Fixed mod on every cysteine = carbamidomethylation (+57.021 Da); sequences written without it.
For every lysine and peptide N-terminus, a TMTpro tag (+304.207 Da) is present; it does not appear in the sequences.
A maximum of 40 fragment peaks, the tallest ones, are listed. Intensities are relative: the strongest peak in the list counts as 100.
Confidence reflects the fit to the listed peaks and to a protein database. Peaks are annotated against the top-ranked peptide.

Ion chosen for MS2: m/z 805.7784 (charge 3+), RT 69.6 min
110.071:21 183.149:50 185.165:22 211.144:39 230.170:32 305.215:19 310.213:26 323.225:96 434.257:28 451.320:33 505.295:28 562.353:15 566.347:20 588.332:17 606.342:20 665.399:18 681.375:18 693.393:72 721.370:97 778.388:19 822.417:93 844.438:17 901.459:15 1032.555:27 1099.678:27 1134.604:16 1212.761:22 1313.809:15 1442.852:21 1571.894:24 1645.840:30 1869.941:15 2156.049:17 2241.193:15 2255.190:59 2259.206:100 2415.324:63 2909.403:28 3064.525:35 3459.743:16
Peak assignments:
mz,ion
451.320,y1 +K
566.347,y2 +D
681.375,y3 +D
844.438,y4 +Y
1099.678,b5
1212.761,b6 +L
1313.809,b7 +T
1442.852,b8 +E
1571.894,b9 +E
2415.324,parent
305.215,intact tag
Interpretation: KGGFTLTEEYDDK
Probability: 90%
Molecular formula: C90[13C]21H174N18[15N]6O34
Precursor error: -0.7 ppm
Bonds covered: 8 of 12
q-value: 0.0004

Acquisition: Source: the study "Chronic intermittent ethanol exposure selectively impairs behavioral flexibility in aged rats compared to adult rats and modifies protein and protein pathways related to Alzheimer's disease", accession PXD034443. Sample organism: Rattus norvegicus. The enzyme used for digestion was trypsin. Instrument: Q Exactive HF.